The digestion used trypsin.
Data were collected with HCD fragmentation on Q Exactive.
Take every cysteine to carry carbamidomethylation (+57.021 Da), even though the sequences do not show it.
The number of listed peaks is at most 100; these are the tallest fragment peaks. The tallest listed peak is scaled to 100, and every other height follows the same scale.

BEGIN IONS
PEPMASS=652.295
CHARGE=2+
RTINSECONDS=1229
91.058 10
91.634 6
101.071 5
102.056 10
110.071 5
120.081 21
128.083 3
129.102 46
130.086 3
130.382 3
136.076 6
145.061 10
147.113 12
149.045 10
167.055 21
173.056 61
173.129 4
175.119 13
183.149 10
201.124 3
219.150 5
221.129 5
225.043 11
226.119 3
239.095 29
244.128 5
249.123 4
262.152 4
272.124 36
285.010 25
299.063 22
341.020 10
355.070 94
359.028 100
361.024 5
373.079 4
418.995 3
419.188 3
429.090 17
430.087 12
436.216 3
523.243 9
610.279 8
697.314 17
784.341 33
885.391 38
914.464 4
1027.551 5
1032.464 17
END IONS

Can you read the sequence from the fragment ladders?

The precursor at m/z 652.295, charge 2+, has a neutral mass of 1302.575 Da.

With water plus a proton (19.018) as the starting point, the y ladder from the C-terminus reads:
y1 175.119: +156.101 = R
y2 262.152: +87.033 = S
y4 436.216: +174.064 = a gap consistent with S + S
y5 523.243: +87.027 = S
y6 610.279: +87.036 = S
y7 697.314: +87.035 = S
y8 784.341: +87.027 = S
y9 885.391: +101.050 = T
y10 1032.464: +147.073 = F
Last y ion to whole peptide (MH+): 271.12 = tentatively D + R, order unknown

b-ion ladder, read starting at the N-terminus, from a single proton (1.007):
b? 173.056: +172.049 = tentatively D + G, order unknown
b? 272.124: +99.068 = V
b? 419.188: +147.064 = F

What the steps support is [gap 172.049]VFTSSSS[gap 174.064]SR; they leave the rest open.

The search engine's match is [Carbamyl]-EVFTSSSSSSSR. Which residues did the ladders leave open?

172.049 = [Carbamyl]-E (calculated 172.048)
174.064 = SS (calculated 174.064)
The whole peptide comes to 1302.569 Da, against 1302.575 measured.

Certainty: fairly confident
Ion assignments: 102.056: imm(E) | 120.081: imm(F) | 145.061: a1 | 173.056: b1 | 175.119: y1 | 244.128: a2 | 262.152: y2 | 272.124: b2 | 419.188: b3 | 436.216: y4 | 523.243: y5 | 610.279: y6 | 697.314: y7 | 784.341: y8 | 885.391: y9 | 1032.464: y10